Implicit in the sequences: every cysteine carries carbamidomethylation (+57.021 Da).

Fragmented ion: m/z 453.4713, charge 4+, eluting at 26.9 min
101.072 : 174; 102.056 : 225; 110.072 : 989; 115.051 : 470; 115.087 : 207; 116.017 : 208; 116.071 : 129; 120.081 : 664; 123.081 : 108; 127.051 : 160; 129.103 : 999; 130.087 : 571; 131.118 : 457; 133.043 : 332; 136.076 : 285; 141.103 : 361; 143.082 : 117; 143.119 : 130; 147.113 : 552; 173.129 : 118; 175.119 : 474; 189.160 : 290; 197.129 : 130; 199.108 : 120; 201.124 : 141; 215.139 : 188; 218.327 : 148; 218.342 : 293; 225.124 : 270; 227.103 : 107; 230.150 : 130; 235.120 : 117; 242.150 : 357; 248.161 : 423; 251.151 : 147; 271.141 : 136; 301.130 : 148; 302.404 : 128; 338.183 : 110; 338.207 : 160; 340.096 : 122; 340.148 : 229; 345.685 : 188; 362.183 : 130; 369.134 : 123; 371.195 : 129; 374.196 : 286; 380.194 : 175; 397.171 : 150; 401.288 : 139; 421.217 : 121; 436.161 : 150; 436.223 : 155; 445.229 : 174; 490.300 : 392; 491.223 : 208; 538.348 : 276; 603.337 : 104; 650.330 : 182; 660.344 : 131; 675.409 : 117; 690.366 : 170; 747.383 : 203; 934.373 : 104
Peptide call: LQEIHPECGPCK[GG]TK
Estimated probability: 0.99
Alternative assignments: none
Error: +3.3 ppm; Explained intensity: 43%; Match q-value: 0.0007; From protein: General transcription factor 3C polypeptide 1 (GTF3C1, Q12789); Residues: 310-323; Organism: Homo sapiens; Observed mass: 1809.856 Da; Residues the ladder does not order: L1-Q2, I4-G9
Marked peaks: {"129.103": "y(1)-H2O", "110.072": "immonium H", "130.087": "y(1)-NH3", "147.113": "y(1)", "248.161": "y(2)", "490.300": "y(3)", "242.150": "b(2)", "133.043": "immonium C(cam)", "374.196": "y(5)^2+", "225.124": "b(2)-NH3", "102.056": "immonium E", "747.383": "y(5)", "650.330": "y(4)", "380.194": "EIH internal", "101.072": "immonium Q", "362.183": "EIH-H2O internal", "230.150": "y(2)-H2O", "116.071": "y(2)-NH3^2+", "371.195": "b(3)"}

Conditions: The sample material stems from Homo sapiens. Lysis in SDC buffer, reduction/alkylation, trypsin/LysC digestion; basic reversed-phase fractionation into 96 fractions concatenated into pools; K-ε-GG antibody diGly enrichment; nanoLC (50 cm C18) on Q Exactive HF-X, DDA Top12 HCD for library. Experimental condition: strain: U2OS; material: cells; treatment: MG132 (proteasome inhibitor); dose: 10 µM; time: 4 h; medium: DMEM with 10% fetal bovine serum; extract: diGly (K-ε-GG) antibody enrichment; fraction: pool P1. The peptides come from proteins digested with trypsin. Fragmented by HCD.